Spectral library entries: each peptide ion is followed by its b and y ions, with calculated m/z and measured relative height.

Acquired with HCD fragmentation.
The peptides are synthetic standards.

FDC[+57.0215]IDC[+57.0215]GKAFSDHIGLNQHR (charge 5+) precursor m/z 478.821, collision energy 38
m_z: 156.5926, intensity: 2, assignment: y2^2+
m_z: 175.1190, intensity: 36, assignment: y1
m_z: 263.1026, intensity: 12, assignment: b2
m_z: 277.6433, intensity: 2, assignment: y4^2+
m_z: 312.1779, intensity: 18, assignment: y2
m_z: 325.5141, intensity: 1, assignment: y8^3+
m_z: 334.1854, intensity: 2, assignment: y5^2+
m_z: 362.6961, intensity: 8, assignment: y6^2+
m_z: 419.2381, intensity: 5, assignment: y7^2+
m_z: 423.1333, intensity: 5, assignment: b3
m_z: 440.2365, intensity: 11, assignment: y3
m_z: 487.7676, intensity: 10, assignment: y8^2+
m_z: 527.2745, intensity: 1, assignment: y14^3+
m_z: 545.2811, intensity: 2, assignment: y9^2+
m_z: 554.2794, intensity: 24, assignment: y4
m_z: 580.6180, intensity: 4, assignment: y15^3+
m_z: 588.7971, intensity: 8, assignment: y10^2+
m_z: 618.9603, intensity: 4, assignment: y16^3+
m_z: 662.3312, intensity: 6, assignment: y11^2+
m_z: 667.3634, intensity: 10, assignment: y5
m_z: 697.8499, intensity: 12, assignment: y12^2+
m_z: 724.3849, intensity: 100, assignment: y6
m_z: 790.4080, intensity: 6, assignment: y14^2+
m_z: 837.4689, intensity: 25, assignment: y7
m_z: 870.4233, intensity: 1, assignment: y15^2+
m_z: 927.9368, intensity: 2, assignment: y16^2+
m_z: 974.5279, intensity: 5, assignment: y8
m_z: 1089.5548, intensity: 1, assignment: y9
m_z: 1176.5868, intensity: 3, assignment: y10
m_z: 1323.6553, intensity: 2, assignment: y11

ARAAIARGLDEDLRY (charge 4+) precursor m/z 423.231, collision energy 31
m_z: 182.0812, intensity: 9, assignment: y1
m_z: 185.6135, intensity: 1, assignment: b4^2+
m_z: 226.1368, intensity: 1, assignment: y3^2+
m_z: 237.4855, intensity: 1, assignment: b7^3+
m_z: 256.4927, intensity: 1, assignment: b8^3+
m_z: 283.6503, intensity: 1, assignment: y4^2+
m_z: 299.1826, intensity: 5, assignment: b3
m_z: 338.1823, intensity: 22, assignment: y2
m_z: 355.7246, intensity: 5, assignment: b7^2+
m_z: 370.2197, intensity: 25, assignment: b4
m_z: 384.2354, intensity: 9, assignment: b8^2+
m_z: 440.7774, intensity: 11, assignment: b9^2+
m_z: 451.2664, intensity: 44, assignment: y3
m_z: 483.3038, intensity: 3, assignment: b5
m_z: 498.2909, intensity: 100, assignment: b10^2+
m_z: 503.6146, intensity: 2, assignment: b14^3+
m_z: 540.2935, intensity: 1, assignment: y14^3+
m_z: 562.8122, intensity: 21, assignment: b11^2+
m_z: 566.2933, intensity: 21, assignment: y4
m_z: 568.7884, intensity: 1, assignment: y9^2+
m_z: 604.3069, intensity: 6, assignment: y10^2+
m_z: 620.3256, intensity: 15, assignment: b12^2+
m_z: 660.8489, intensity: 1, assignment: y11^2+
m_z: 695.3359, intensity: 3, assignment: y5
m_z: 810.3629, intensity: 1, assignment: y6
m_z: 980.4683, intensity: 1, assignment: y8

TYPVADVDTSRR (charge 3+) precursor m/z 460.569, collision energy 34
m_z: 175.1190, intensity: 12, assignment: y1
m_z: 260.1535, intensity: 14, assignment: y4^2+
m_z: 265.1183, intensity: 7, assignment: b2
m_z: 367.2012, intensity: 25, assignment: y6^2+
m_z: 418.2521, intensity: 1, assignment: y3
m_z: 424.7147, intensity: 5, assignment: y7^2+
m_z: 460.2332, intensity: 56, assignment: y8^2+
m_z: 461.2395, intensity: 11, assignment: b4
m_z: 509.7674, intensity: 35, assignment: y9^2+
m_z: 519.2997, intensity: 8, assignment: y4
m_z: 558.2938, intensity: 100, assignment: y10^2+
m_z: 634.3267, intensity: 3, assignment: y5
m_z: 733.3951, intensity: 3, assignment: y6
m_z: 848.4221, intensity: 2, assignment: y7
m_z: 919.4592, intensity: 4, assignment: y8

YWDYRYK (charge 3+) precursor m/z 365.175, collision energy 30
m_z: 147.1128, intensity: 18, assignment: y1
m_z: 310.1761, intensity: 10, assignment: y2
m_z: 315.1739, intensity: 90, assignment: y4^2+
m_z: 350.1499, intensity: 7, assignment: b2
m_z: 372.6874, intensity: 51, assignment: y5^2+
m_z: 465.7271, intensity: 9, assignment: y6^2+
m_z: 466.2773, intensity: 24, assignment: y3
m_z: 474.2060, intensity: 1, assignment: b6^2+
m_z: 629.3406, intensity: 95, assignment: y4
m_z: 744.3675, intensity: 100, assignment: y5
m_z: 784.3413, intensity: 2, assignment: b5

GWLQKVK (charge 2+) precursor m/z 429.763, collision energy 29
m_z: 147.1128, intensity: 42, assignment: y1
m_z: 244.1080, intensity: 100, assignment: b2
m_z: 246.1812, intensity: 12, assignment: y2
m_z: 308.2130, intensity: 10, assignment: y5^2+
m_z: 357.1921, intensity: 6, assignment: b3
m_z: 374.2762, intensity: 17, assignment: y3
m_z: 401.2527, intensity: 5, assignment: y6^2+
m_z: 485.2507, intensity: 2, assignment: b4
m_z: 502.3347, intensity: 31, assignment: y4
m_z: 615.4188, intensity: 95, assignment: y5
m_z: 712.4141, intensity: 8, assignment: b6

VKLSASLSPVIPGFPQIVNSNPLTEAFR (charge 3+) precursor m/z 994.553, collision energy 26
m_z: 175.1190, intensity: 7, assignment: y1
m_z: 228.1707, intensity: 2, assignment: b2
m_z: 322.1874, intensity: 6, assignment: y2
m_z: 393.2245, intensity: 8, assignment: y3
m_z: 417.2294, intensity: 3, assignment: y7^2+
m_z: 442.2660, intensity: 2, assignment: b9^2+
m_z: 474.2509, intensity: 1, assignment: y8^2+
m_z: 499.3239, intensity: 2, assignment: b5
m_z: 522.2671, intensity: 6, assignment: y4
m_z: 548.3422, intensity: 2, assignment: b11^2+
m_z: 586.3559, intensity: 3, assignment: b6
m_z: 623.3148, intensity: 11, assignment: y5
m_z: 624.3226, intensity: 6, assignment: y11^2+
m_z: 625.3793, intensity: 3, assignment: b13^2+
m_z: 680.8646, intensity: 2, assignment: y12^2+
m_z: 698.9136, intensity: 8, assignment: b14^2+
m_z: 699.4399, intensity: 14, assignment: b7
m_z: 736.3988, intensity: 4, assignment: y6
m_z: 786.4720, intensity: 25, assignment: b8
m_z: 793.4203, intensity: 75, assignment: y14^2+
m_z: 811.4692, intensity: 11, assignment: b16^2+
m_z: 833.4516, intensity: 41, assignment: y7
m_z: 866.9545, intensity: 5, assignment: y15^2+
m_z: 868.0113, intensity: 9, assignment: b17^2+
m_z: 883.5247, intensity: 3, assignment: b9
m_z: 917.5455, intensity: 5, assignment: b18^2+
m_z: 943.9916, intensity: 100, assignment: y17^2+
m_z: 947.4945, intensity: 19, assignment: y8
m_z: 982.5931, intensity: 17, assignment: b10
m_z: 1000.5336, intensity: 6, assignment: y18^2+
m_z: 1018.0829, intensity: 3, assignment: b20^2+
m_z: 1034.5265, intensity: 20, assignment: y9
m_z: 1095.6772, intensity: 88, assignment: b11
m_z: 1098.5942, intensity: 3, assignment: y20^2+
m_z: 1148.5695, intensity: 37, assignment: y10
m_z: 1247.6378, intensity: 30, assignment: y11
m_z: 1360.7219, intensity: 10, assignment: y12
m_z: 1396.8198, intensity: 32, assignment: b14
m_z: 1488.7805, intensity: 4, assignment: y13
m_z: 1585.8333, intensity: 13, assignment: y14
m_z: 1886.9760, intensity: 2, assignment: y17

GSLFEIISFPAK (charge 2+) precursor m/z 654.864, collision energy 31
m_z: 145.0608, intensity: 1, assignment: b2
m_z: 147.1128, intensity: 22, assignment: y1
m_z: 218.1499, intensity: 7, assignment: y2
m_z: 258.1448, intensity: 19, assignment: b3
m_z: 315.2027, intensity: 100, assignment: y3
m_z: 405.2133, intensity: 4, assignment: b4
m_z: 462.2711, intensity: 52, assignment: y4
m_z: 534.2559, intensity: 9, assignment: b5
m_z: 549.3031, intensity: 53, assignment: y5
m_z: 647.3399, intensity: 2, assignment: b6
m_z: 662.3872, intensity: 62, assignment: y6
m_z: 775.4713, intensity: 58, assignment: y7
m_z: 904.5139, intensity: 78, assignment: y8
m_z: 1051.5823, intensity: 56, assignment: y9

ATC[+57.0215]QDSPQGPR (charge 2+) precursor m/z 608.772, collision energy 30
m_z: 173.0921, intensity: 18, assignment: b2
m_z: 175.1190, intensity: 3, assignment: y1
m_z: 272.1717, intensity: 9, assignment: y2
m_z: 329.1932, intensity: 30, assignment: y3
m_z: 333.1227, intensity: 5, assignment: b3
m_z: 457.2518, intensity: 3, assignment: y4
m_z: 461.1813, intensity: 5, assignment: b4
m_z: 522.7300, intensity: 63, assignment: y9^2+
m_z: 554.3045, intensity: 63, assignment: y5
m_z: 573.2538, intensity: 14, assignment: y10^2+
m_z: 576.2083, intensity: 3, assignment: b5
m_z: 641.3365, intensity: 67, assignment: y6
m_z: 756.3635, intensity: 100, assignment: y7
m_z: 884.4221, intensity: 74, assignment: y8
m_z: 1044.4528, intensity: 38, assignment: y9

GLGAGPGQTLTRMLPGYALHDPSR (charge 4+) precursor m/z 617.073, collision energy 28
m_z: 171.1128, intensity: 52, assignment: b2
m_z: 175.1190, intensity: 15, assignment: y1
m_z: 228.1343, intensity: 58, assignment: b3
m_z: 299.1714, intensity: 17, assignment: b4
m_z: 306.1484, intensity: 20, assignment: y5^2+
m_z: 356.1928, intensity: 8, assignment: b5
m_z: 359.2037, intensity: 85, assignment: y3
m_z: 362.6905, intensity: 6, assignment: y6^2+
m_z: 398.2090, intensity: 11, assignment: y7^2+
m_z: 474.2307, intensity: 21, assignment: y4
m_z: 556.7778, intensity: 64, assignment: y10^2+
m_z: 609.9893, intensity: 16, assignment: y16^3+
m_z: 611.2896, intensity: 35, assignment: y5
m_z: 613.3198, intensity: 11, assignment: y11^2+
m_z: 652.6755, intensity: 8, assignment: y17^3+
m_z: 671.6827, intensity: 24, assignment: y18^3+
m_z: 704.0336, intensity: 100, assignment: y19^3+
m_z: 723.0408, intensity: 85, assignment: y20^3+
m_z: 724.3737, intensity: 18, assignment: y6
m_z: 746.7198, intensity: 12, assignment: y21^3+
m_z: 765.7269, intensity: 49, assignment: y22^3+
m_z: 795.4108, intensity: 17, assignment: y7
m_z: 807.4145, intensity: 8, assignment: y14^2+
m_z: 863.9565, intensity: 8, assignment: y15^2+
m_z: 914.4803, intensity: 16, assignment: y16^2+
m_z: 1007.0204, intensity: 12, assignment: y18^2+
m_z: 1015.4955, intensity: 8, assignment: y9
m_z: 1055.5468, intensity: 10, assignment: y19^2+
m_z: 1112.5483, intensity: 41, assignment: y10

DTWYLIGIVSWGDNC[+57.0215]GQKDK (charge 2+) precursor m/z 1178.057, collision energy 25
m_z: 262.1397, intensity: 30, assignment: y2
m_z: 403.1612, intensity: 30, assignment: b3
m_z: 566.2245, intensity: 63, assignment: b4
m_z: 679.3086, intensity: 88, assignment: b5
m_z: 792.3926, intensity: 37, assignment: b6
m_z: 849.3883, intensity: 100, assignment: y7
m_z: 849.4141, intensity: 100, assignment: b7
m_z: 895.4487, intensity: 33, assignment: y16^2+
m_z: 962.4982, intensity: 44, assignment: b8
m_z: 1021.4367, intensity: 57, assignment: y9
m_z: 1294.5481, intensity: 86, assignment: y11
m_z: 1393.6165, intensity: 67, assignment: y12
m_z: 1506.7006, intensity: 39, assignment: y13
m_z: 1506.7263, intensity: 39, assignment: b13
m_z: 1563.7220, intensity: 94, assignment: y14

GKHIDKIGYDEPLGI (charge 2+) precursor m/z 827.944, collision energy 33
m_z: 132.1019, intensity: 3, assignment: y1
m_z: 186.1237, intensity: 18, assignment: b2
m_z: 189.1234, intensity: 11, assignment: y2
m_z: 302.2074, intensity: 14, assignment: y3
m_z: 323.1826, intensity: 20, assignment: b3
m_z: 399.2602, intensity: 100, assignment: y4
m_z: 436.2667, intensity: 34, assignment: b4
m_z: 506.7823, intensity: 7, assignment: b9^2+
m_z: 528.3028, intensity: 6, assignment: y5
m_z: 551.2936, intensity: 23, assignment: b5
m_z: 564.2958, intensity: 28, assignment: b10^2+
m_z: 628.8171, intensity: 34, assignment: b11^2+
m_z: 643.3297, intensity: 2, assignment: y6
m_z: 677.3435, intensity: 48, assignment: b12^2+
m_z: 679.3886, intensity: 13, assignment: b6
m_z: 733.8856, intensity: 25, assignment: b13^2+
m_z: 735.3854, intensity: 16, assignment: y13^2+
m_z: 762.3963, intensity: 14, assignment: b14^2+
m_z: 792.4727, intensity: 26, assignment: b7
m_z: 849.4941, intensity: 10, assignment: b8
m_z: 863.4146, intensity: 2, assignment: y8
m_z: 976.4986, intensity: 2, assignment: y9
m_z: 1012.5574, intensity: 14, assignment: b9
m_z: 1104.5935, intensity: 7, assignment: y10
m_z: 1127.5844, intensity: 20, assignment: b10
m_z: 1219.6205, intensity: 15, assignment: y11
m_z: 1256.6270, intensity: 60, assignment: b11
m_z: 1332.7046, intensity: 10, assignment: y12
m_z: 1466.7638, intensity: 2, assignment: b13
m_z: 1469.7634, intensity: 3, assignment: y13